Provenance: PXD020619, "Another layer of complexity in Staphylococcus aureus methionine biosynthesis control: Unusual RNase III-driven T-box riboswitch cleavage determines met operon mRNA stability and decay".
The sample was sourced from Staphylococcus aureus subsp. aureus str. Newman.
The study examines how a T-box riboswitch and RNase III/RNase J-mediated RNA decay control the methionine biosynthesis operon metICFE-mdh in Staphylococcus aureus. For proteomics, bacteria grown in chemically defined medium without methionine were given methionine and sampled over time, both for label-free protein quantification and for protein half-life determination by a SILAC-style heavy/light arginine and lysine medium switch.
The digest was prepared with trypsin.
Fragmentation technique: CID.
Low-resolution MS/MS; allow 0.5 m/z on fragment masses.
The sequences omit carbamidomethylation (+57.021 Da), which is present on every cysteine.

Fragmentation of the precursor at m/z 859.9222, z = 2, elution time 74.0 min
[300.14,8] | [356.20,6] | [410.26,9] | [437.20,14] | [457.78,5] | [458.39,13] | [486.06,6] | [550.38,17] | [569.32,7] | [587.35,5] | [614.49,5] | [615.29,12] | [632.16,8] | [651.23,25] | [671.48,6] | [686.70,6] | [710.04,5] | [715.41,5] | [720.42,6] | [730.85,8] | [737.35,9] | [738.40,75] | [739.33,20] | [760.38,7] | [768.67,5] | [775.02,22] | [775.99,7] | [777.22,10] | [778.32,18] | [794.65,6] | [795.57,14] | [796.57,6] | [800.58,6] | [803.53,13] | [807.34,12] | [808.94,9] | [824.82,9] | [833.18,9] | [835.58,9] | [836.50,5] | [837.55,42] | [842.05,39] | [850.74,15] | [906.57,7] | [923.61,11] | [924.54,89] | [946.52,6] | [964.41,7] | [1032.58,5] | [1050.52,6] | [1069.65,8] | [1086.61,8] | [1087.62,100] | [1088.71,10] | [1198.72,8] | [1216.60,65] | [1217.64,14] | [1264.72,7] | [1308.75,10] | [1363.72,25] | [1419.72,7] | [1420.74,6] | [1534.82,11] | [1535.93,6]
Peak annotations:
- 300.14: y2 +DR[+10.0083]
- 437.20: y3 +H
- 550.38: y4 +L
- 738.40: y6 +ST
- 837.55: y7 +V
- 924.54: y8 +S
- 1087.62: y9 +Y
- 1216.60: y10 +E
- 1363.72: y11 +F
- 775.02: y13(2+) +AN
- 803.53: y14(2+) +G
- 356.20: b4
- 795.57: b7 +FEY
- 1419.72: b13
- 1534.82: b14 +D
- 720.42: y6-18
- 410.26: y7-18(2+)
- 906.57: y8-18
- 1069.65: y9-18
- 1198.72: y10-18
- 614.49: b6-18
- 615.29: b6-17
- 778.32: b7-17
- 964.41: b9-17
- 1050.52: b10-18
- 1264.72: b12-18
- 850.74: parent-18(2+)
- 739.33: y6+i
- 796.57: b7+i
- 1088.71: y9+i
- 1217.64: y10+i
- 1420.74: b13+i
- 1535.93: b14+i
Likeliest peptide: LGANFEYSVSTLHDR[+10.0083]
Posterior probability: 99%
Formula: C69[13C]6H113N17[15N]4O25
Theoretical neutral mass: 1717.8299 Da
Precursor error: -0.0 ppm
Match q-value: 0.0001
Source protein: Elongation factor G (fusA, A6QEJ9)
Taxon: Staphylococcus aureus
Order not shown by the fragments: A3-N4, S10-T11